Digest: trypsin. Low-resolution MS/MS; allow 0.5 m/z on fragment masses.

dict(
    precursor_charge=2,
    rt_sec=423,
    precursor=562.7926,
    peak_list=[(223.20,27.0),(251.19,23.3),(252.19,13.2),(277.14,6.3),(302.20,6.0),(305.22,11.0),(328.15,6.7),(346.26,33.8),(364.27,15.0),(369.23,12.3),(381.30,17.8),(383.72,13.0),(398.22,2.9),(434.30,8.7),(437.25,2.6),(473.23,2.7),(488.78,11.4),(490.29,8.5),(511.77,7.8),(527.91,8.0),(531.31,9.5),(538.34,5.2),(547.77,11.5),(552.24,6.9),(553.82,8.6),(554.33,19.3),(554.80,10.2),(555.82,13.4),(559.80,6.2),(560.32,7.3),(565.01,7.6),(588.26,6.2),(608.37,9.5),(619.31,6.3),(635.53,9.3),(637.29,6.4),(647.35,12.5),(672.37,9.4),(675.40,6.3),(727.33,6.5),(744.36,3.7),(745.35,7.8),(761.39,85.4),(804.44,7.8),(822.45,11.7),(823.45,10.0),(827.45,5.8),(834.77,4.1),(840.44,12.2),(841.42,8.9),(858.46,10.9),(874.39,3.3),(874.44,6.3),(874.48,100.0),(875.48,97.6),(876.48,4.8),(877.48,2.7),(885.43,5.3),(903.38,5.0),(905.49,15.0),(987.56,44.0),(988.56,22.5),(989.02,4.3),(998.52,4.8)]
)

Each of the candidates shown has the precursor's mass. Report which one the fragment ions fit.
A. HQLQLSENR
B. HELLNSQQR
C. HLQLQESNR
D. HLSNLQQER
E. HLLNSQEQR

E, HLLNSQEQR. Per candidate, the matched b and y ions number 1 for A, 4 for B, 4 for C, 6 for D and 11 for E.

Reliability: 0.99
Fragment ions: y4 560.32; y5 647.35; y6 761.39; y6²⁺ 381.30; y7 874.48; y8 987.56; b2 251.19; b3 364.27; b7 822.45; y6-NH3 744.36; b3-H2O 346.26; b6-H2O 675.40; b7-H2O 804.44; a2 223.20; p-H2O²⁺ 553.82; y8 isotope 988.56